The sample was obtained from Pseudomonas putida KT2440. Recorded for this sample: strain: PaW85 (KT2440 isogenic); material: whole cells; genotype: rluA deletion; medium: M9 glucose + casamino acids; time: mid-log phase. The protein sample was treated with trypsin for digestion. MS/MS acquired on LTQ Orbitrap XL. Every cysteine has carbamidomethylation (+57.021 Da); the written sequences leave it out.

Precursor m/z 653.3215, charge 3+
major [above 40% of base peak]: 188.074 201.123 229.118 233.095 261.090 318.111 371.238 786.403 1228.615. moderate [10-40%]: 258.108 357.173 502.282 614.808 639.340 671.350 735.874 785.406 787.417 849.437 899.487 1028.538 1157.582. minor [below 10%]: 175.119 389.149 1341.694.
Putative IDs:
  MEGAVELAEEIFHMPVR: 99%
Modified residues: none | Formula: C86H136N22O26S2 | Precursor error: -0.6 ppm | Intensity explained: 92% | Species: Pseudomonas putida
Fragment annotation: {"175.119": "y1", "201.123": "VE-CO internal", "229.118": "VE internal", "233.095": "a2", "258.108": "EGA internal", "261.090": "b2", "318.111": "b3", "357.173": "EGAV internal", "371.238": "y3", "389.149": "b4", "502.282": "y4", "614.808": "y10++", "639.340": "y5", "671.350": "y11++", "735.874": "y12++", "785.406": "y13++", "786.403": "y6", "849.437": "y15++", "899.487": "y7", "1028.538": "y8", "1157.582": "y9", "1228.615": "y10", "1341.694": "y11"}